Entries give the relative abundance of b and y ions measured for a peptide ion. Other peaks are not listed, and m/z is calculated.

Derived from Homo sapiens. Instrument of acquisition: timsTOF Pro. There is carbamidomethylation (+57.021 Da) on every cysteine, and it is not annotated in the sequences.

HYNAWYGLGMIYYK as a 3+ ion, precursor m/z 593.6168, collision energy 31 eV
301.130 = 39 "b2"
486.210 = 100 "b4"
531.743 = 61 "b9++"
586.324 = 35 "y4"
672.289 = 24 "b5"
774.385 = 32 "y6"
835.352 = 12 "b6"
892.374 = 40 "b7"
944.491 = 58 "y8"
1107.554 = 26 "y9"
1306.604 = 67 "b11"

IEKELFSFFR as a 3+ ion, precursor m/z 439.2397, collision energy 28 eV
322.187 = 64 "y2"
469.256 = 100 "y3"
500.271 = 39 "b4"
537.293 = 58 "y8++"
556.288 = 56 "y4"
703.356 = 49 "y5"
816.440 = 7 "y6"
945.483 = 43 "y7"

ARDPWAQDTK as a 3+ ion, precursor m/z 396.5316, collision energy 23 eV
313.656 = 98 "b5++"
343.172 = 100 "b3"
363.187 = 59 "y3"
440.225 = 55 "b4"
491.246 = 57 "y4"
562.283 = 68 "y5"
626.305 = 32 "b5"
697.342 = 79 "b6"
748.362 = 65 "y6"